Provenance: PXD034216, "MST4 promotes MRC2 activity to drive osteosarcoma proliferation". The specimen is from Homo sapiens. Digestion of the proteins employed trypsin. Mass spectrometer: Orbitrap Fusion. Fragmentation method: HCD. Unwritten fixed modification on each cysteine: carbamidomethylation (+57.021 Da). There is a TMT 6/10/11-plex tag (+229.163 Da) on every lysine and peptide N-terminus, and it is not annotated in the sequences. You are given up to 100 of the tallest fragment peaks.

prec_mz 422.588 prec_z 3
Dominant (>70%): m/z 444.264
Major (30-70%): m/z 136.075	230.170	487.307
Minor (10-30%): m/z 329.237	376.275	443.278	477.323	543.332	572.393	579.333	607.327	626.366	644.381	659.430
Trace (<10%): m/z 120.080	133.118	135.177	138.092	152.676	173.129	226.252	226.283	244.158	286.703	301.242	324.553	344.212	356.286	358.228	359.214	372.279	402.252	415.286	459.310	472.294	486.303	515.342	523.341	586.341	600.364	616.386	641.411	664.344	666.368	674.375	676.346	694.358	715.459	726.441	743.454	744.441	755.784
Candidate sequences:
1. VDYSIT(-18.01)K (65%)
Fragment ions: 444.264 is b2; 136.075 is immonium Y; 230.170 is whole tag; 376.275 is y1; 572.393 is y3; 607.327 is b3; 329.237 is b1; 579.333 is a3; 659.430 is y4; 459.310 is y2; 694.358 is b4; 301.242 is a1; 666.368 is a4; 676.346 is b4-H2O; 286.703 is y3++; 641.411 is y4-H2O